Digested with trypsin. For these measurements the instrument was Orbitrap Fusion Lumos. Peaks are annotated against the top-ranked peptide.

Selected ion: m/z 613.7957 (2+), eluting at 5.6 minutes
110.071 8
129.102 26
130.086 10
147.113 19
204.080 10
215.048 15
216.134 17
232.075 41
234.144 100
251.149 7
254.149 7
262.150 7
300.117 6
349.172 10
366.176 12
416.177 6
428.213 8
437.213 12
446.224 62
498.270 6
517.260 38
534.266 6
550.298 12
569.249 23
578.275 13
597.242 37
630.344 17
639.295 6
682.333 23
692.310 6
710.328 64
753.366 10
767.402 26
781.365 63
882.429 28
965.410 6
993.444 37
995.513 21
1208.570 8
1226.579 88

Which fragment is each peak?
y1 +K at 147.113; y2 +S at 234.144; y3 +D at 349.172; y4 +P at 446.224; y5 +A at 517.260; y6 +L at 630.344; y7 +H at 767.402; y8 +D at 882.429; y9 +L at 995.513; y10^2+ +C[Carbamidomethyl] at 578.275; b2 +AC[Carbamidomethyl] at 232.075; b5 +LDH at 597.242; b6 +L at 710.328; b7 +A at 781.365; b9 +PD at 993.444; y1-H2O at 129.102; y1-NH3 at 130.086; y2-H2O at 216.134; y4-H2O at 428.213; b6-H2O at 692.310; a2 at 204.080; a5 at 569.249; a6 at 682.333; a7 at 753.366; p at 1226.579; internal-HL at 251.149; internal-PDS at 300.117; internal-LDH at 366.176; internal-DHLA at 437.213; Imm-H at 110.071

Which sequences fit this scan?
#1 AC[Carbamidomethyl]LDHLAPDSK (0.99)

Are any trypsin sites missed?
It has none.

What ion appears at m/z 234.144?
That's y2 at m/z 234.144, in other words the last 2 residues (SK), charge 1+.